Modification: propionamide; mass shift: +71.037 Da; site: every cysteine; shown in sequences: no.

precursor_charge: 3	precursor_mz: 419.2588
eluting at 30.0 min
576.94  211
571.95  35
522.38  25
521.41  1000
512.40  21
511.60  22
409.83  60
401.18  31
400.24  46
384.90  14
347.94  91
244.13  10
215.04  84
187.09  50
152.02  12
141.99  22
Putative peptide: LTPVLLEQSKK - toss-up, 60%; else none of these - toss-up, 40%
Peak identities:
576.94  211 "unassigned"
571.95  35 "y10^2"
522.38  25 "unassigned"
521.41  1000 "y9^2"
512.40  21 "unassigned"
511.60  22 "unassigned"
409.83  60 "unassigned"
401.18  31 "unassigned"
400.24  46 "unassigned"
384.90  14 "unassigned"
347.94  91 "y9^3"
244.13  10 "unassigned"
215.04  84 "b2"
187.09  50 "a2"
152.02  12 "unassigned"
141.99  22 "unassigned"

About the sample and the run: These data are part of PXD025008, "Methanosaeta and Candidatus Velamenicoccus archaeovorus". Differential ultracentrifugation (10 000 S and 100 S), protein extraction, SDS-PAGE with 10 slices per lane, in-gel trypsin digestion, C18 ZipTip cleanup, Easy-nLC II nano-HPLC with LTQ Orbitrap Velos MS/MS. Sample conditions: run type: fraction series; organism: Methanosaeta and Candidatus Velamenicoccus archaeovorus (enrichment culture); material: cells; medium: methanogenic medium with limonene as carbon source; extract: 10 000 S pellet (10kS cells); fraction: gel slice 02. Proteolysis: trypsin. Fragmentation was carried out by CID, with LTQ Orbitrap Velos as the instrument. Low-resolution MS/MS; allow 0.5 m/z on fragment masses.